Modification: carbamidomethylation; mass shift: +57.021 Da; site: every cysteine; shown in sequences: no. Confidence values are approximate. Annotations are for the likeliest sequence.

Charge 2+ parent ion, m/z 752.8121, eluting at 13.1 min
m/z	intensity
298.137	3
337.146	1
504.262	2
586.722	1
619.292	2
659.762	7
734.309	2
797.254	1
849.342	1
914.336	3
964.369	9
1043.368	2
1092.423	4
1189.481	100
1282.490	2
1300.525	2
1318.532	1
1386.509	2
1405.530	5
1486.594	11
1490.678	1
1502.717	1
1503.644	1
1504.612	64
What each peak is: 1189.48 -> y10, 1504.61 -> precursor, 964.37 -> y8, 659.76 -> y11 2+, 1405.53 -> y12, 1092.42 -> y9, 298.14 -> b3-H2O, 1300.53 -> y11-H2O, 619.29 -> y5, 504.26 -> y4, 734.31 -> y6, 586.72 -> y10-NH3 2+, 849.34 -> y7, 1318.53 -> y11
Putative IDs:
1. VSEPQDDDDLDEK [99%]
Formula: C60H93N15O30; Precursor error: -7.7 ppm; Intensity explained: 89%; Observed mass: 1503.610 Da; Residues the ladder does not order: L10-K13

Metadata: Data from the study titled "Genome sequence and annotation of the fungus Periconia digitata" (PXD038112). The sample was taken from Periconia digitata. Experimental condition: strain: Y3 (CNCM I-4278); material: mycelium. The protein sample was treated with trypsin for digestion. Analysis was carried out on timsTOF Pro.